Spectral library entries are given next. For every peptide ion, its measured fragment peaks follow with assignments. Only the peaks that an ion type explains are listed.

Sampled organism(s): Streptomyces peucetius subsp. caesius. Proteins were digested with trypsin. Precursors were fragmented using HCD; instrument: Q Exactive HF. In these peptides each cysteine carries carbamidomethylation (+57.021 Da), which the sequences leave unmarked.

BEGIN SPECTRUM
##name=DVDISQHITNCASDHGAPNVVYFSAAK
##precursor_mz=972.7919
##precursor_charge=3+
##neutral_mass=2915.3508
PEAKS
201.123: 31 y2-NH3
215.102: 33 b2
218.149: 28 y2
289.186: 17 y3
330.129: 79 b3
376.218: 46 y4
680.855: 16 y13(2+)
686.344: 39 y6
795.363: 27 b7
875.869: 25 b16(2+)
897.412: 25 y17(2+)
908.443: 24 b8
911.397: 30 b17(2+)
1016.943: 23 b19(2+)
1066.486: 23 b20(2+)
1095.579: 100 y10
1223.631: 34 y12
1556.664: 20 b14
END SPECTRUM
Match confidence: secure, 99%